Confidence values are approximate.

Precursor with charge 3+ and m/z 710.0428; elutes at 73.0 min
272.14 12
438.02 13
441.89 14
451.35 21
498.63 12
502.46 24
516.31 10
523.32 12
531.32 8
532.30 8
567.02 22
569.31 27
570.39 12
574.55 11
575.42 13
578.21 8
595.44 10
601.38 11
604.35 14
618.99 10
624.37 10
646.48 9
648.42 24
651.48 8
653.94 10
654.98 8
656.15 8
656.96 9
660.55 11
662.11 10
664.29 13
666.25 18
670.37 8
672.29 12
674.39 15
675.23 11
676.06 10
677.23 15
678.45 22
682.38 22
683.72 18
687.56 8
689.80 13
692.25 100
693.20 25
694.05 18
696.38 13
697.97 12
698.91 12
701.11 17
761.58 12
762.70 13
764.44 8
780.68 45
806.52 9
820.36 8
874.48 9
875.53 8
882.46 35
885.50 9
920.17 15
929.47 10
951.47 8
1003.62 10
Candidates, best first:
* (tmtpro)-LTELLEENPDTPEAPR, high
Formula: C86[13C]7H151N21[15N]2O33
Monoisotopic mass: 2127.1020 Da
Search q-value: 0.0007
Protein: Dystonin (DST, Q03001)
Position in protein: 4579-4594
Species: Homo sapiens
Neutral mass: 2127.107 Da
Peak assignments:
  272.14 y2
  441.89 y8++
  569.31 y5
  570.39 y5 iso1
  648.42 b3
  670.37 y6
  761.58 b4
  780.68 b11++
  874.48 b5
  882.46 y8
  1003.62 b6

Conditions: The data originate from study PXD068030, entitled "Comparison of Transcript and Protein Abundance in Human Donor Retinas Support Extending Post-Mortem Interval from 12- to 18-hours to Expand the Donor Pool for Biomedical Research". Organism(s): Homo sapiens. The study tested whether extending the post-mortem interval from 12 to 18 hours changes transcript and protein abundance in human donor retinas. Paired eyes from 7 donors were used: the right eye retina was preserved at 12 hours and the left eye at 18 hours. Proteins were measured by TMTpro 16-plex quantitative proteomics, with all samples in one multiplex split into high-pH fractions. Experimental condition: material: retina (macular punch inferior to fovea); mixed in multiplex: post-mortem interval 12 h and 18 h, 7 donors; fraction: high pH fraction 17% acetonitrile. The enzyme used for digestion was trypsin. Fragmentation by CID; spectra measured on Orbitrap Eclipse. Fragments were measured at unit resolution, so match them within 0.5 m/z.